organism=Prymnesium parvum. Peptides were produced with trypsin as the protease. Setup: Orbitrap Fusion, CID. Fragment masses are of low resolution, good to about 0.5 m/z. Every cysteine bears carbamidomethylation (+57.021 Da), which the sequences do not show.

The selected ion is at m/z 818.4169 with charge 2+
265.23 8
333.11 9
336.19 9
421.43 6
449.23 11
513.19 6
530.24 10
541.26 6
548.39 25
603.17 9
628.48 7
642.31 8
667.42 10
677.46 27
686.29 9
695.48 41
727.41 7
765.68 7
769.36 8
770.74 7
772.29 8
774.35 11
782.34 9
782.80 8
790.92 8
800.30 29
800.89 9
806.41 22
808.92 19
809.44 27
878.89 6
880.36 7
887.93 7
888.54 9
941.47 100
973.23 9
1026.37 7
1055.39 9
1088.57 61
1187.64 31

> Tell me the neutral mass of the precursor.
In daltons, 1634.819, from (m/z − 1.00728) × 2.

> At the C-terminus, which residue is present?
Arginine, written R.

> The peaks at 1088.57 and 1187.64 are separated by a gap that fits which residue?
Observed 99.07, residue mass 99.07, matched to valine (V).

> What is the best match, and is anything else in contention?
1. TYAIVFPSDEPLAGR (confident)

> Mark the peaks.
y6 (642.31); y9 (941.47); y10 (1088.57); y11 (1187.64); y13^2 (686.29); b2 (265.23); b3 (336.19); b4 (449.23); b5 (548.39); b6 (695.48); b5-18 (530.24); a6 (667.42); b6-18 or y13-18^2 (677.46); prec-18^2 (809.44)

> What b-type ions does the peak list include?
b2, b3, b4, b5 and b6.

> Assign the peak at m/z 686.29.
Peak at m/z 686.29, assigned y13^2: the last 13 residues (AIVFPSDEPLAGR), charge 2+.

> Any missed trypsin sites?
No, none.